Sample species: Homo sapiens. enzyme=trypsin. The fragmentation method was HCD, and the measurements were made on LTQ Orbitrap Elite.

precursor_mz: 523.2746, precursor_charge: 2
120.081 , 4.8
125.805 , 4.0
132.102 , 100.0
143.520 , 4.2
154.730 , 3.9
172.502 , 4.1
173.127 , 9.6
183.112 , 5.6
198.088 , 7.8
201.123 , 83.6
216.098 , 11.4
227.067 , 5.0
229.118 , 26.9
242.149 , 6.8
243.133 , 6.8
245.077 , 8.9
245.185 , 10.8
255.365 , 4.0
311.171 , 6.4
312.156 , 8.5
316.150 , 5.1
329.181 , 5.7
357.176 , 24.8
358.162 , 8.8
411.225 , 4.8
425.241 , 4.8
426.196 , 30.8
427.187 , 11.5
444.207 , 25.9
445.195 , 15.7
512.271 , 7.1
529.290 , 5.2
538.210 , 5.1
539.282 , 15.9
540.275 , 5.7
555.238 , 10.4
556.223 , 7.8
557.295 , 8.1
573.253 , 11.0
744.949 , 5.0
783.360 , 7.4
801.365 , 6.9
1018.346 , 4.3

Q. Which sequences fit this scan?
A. DLQSLEDIL
ID confidence: very strong

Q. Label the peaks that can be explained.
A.
- y1+, 132.102
- internal QS-H2O, 198.088
- a2+, 201.123
- internal QS, 216.098
- internal ED-H2O, 227.067
- b2+, 229.118
- internal LQ, 242.149
- internal LE, 243.133
- internal ED, 245.077
- y2+, 245.185
- a3+, 329.181
- b3+, 357.176
- internal LED, 358.162
- b4-H2O+, 426.196
- b4-NH3+, 427.187
- b4+, 444.207
- internal SLED, 445.195
- b5-H2O+, 539.282
- b5+, 557.295
- b7+, 801.365

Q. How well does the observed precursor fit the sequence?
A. With a calculated m/z of 523.2742, the error comes to +0.7 ppm.

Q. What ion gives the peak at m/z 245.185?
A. The ion observed at m/z 245.185 is y2+. It represents the last 2 residues (IL), charge 1+.

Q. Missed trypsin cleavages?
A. It has none.